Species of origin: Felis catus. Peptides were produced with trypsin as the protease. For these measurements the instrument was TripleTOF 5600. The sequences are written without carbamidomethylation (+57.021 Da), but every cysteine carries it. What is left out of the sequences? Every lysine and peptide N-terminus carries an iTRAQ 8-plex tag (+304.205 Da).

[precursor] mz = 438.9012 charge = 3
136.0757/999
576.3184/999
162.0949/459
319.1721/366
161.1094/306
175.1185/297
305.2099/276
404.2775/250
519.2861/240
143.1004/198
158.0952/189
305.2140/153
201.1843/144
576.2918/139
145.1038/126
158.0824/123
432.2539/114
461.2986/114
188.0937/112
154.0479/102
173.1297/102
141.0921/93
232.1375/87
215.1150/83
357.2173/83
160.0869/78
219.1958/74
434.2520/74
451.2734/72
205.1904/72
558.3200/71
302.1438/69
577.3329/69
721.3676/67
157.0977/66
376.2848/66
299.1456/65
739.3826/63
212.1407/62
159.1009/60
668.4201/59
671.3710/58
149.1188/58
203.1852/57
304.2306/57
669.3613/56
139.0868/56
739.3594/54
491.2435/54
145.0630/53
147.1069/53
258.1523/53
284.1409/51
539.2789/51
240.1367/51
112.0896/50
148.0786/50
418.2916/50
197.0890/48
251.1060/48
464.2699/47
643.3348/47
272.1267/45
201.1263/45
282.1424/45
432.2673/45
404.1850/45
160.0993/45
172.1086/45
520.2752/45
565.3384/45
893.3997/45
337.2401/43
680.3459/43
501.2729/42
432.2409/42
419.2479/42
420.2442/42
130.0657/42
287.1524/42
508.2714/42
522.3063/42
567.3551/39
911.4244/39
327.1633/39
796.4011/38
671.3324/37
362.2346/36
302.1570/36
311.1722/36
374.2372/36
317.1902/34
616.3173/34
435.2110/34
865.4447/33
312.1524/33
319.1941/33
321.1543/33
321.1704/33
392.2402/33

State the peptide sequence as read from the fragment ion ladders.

A precursor at m/z 438.9012 with charge 3+ means a neutral mass of 1313.682 Da.

The y series goes from the C-terminus, and its starting value is water plus a proton (19.018):
y1 175.1185: +156.1007 = R
y2 232.1375: +57.0190 = G
y3 319.1721: +87.0346 = S
y4 432.2539: +113.0818 = L/I
y5 519.2861: +87.0322 = S
y7 739.3594: +220.0733 = possibly G + Y
y9 911.4244: +172.0650 = possibly A + T, or D + G
Last y ion to MH+: 403.26 = V with the terminal +304.21

b ladder (N-terminus first), start = proton (1.007):
b1 404.2775: +403.2702 = V with the terminal +304.21
b2 461.2986: +57.0211 = G
b3 576.3184: +115.0198 = D
b4 739.3826: +163.0642 = Y
b5 796.4011: +57.0185 = G

The assignment is VGDYGSLSGR, and calculation gives its mass as 1313.688 Da. The ladders do not distinguish L from I.

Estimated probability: 0.99
Peaks accounted for: 136.08 (imm Y) | 158.10 (y1-NH3) | 160.09 (y3^2+) | 175.12 (y1) | 215.12 (y2-NH3) | 232.14 (y2) | 302.14 (y3-NH3) | 305.21 (whole tag) | 319.17 (y3) | 376.28 (a1) | 404.28 (b1) | 432.25 (y4) | 461.30 (b2) | 501.27 (y5-H2O) | 519.29 (y5) | 558.32 (b3-H2O) | 576.32 (b3) | 721.37 (y7-H2O) | 739.36 (y7) | 739.38 (b4) | 796.40 (b5) | 865.44 (b6-H2O) | 893.40 (y9-H2O) | 911.42 (y9)